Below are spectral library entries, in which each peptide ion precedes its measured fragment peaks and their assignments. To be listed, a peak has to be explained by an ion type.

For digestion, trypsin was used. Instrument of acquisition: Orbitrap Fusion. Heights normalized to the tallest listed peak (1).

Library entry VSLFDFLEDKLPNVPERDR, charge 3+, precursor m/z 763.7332
120.080	0.45 immonium F,
175.119	0.67 y1,
187.108	0.26 b2,
201.123	0.24 internal SL,
282.181	0.47 b3-18,
491.755	0.29 y8(2+),
612.349	0.73 y10(2+),
669.859	0.30 y11(2+),
670.366	0.33 y11(2+) isotope,
734.381	0.47 y12(2+),
790.924	0.73 y13(2+),
864.459	0.79 y14(2+),
921.973	0.67 y15(2+),
922.471	1.00 b16(2+),
995.505	0.77 y16(2+),
1052.042	0.32 y17(2+),
1095.568	0.24 y18(2+)
Assignment confidence: 99%

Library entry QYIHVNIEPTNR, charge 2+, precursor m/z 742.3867
136.075	0.08 immonium Y,
175.119	0.11 y1,
209.139	0.13 internal HV-28,
237.134	0.11 internal HV,
251.150	0.10 internal IH,
264.134	0.15 a2,
274.118	0.14 b2-18,
292.129	0.17 b2,
387.202	0.11 b3-18,
405.213	0.14 b3,
470.236	0.13 y4-17,
487.262	0.48 y4,
524.260	0.12 b4-18,
525.246	0.34 b4-17,
540.284	0.35 y9(2+),
542.270	0.14 b4,
616.301	0.22 y5,
729.388	0.16 y6,
733.381	0.33 prec-18(2+),
733.874	0.45 prec-17(2+),
826.408	0.09 y7-17,
843.431	1.00 y7,
942.499	0.63 y8,
980.484	0.11 b8-17,
1079.558	0.50 y9,
1192.639	0.10 y10
Assignment confidence: 99%

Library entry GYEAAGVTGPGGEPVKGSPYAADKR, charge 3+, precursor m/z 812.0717
136.076	0.33 immonium Y,
175.119	0.28 y1,
193.097	0.86 a2,
200.103	0.05 internal AAG,
221.092	0.53 b2,
293.114	0.05 internal YE,
303.213	1.00 y2,
313.150	0.05 internal TGPG,
325.221	0.05 internal PVK,
350.135	0.29 b3,
421.170	0.08 b4,
560.320	0.04 y5,
644.849	0.11 y12(2+),
814.924	0.32 y16(2+),
820.428	0.28 y7,
843.432	0.51 y17(2+),
885.445	0.04 y18-17(2+),
893.957	0.81 y18(2+),
907.463	0.14 y8,
943.488	0.07 y19(2+),
964.481	0.33 y9,
972.000	0.49 y20(2+),
1007.524	0.38 y21(2+),
1043.035	0.19 y22(2+),
1092.576	0.18 y10,
1288.700	0.44 y12
Assignment confidence: 99%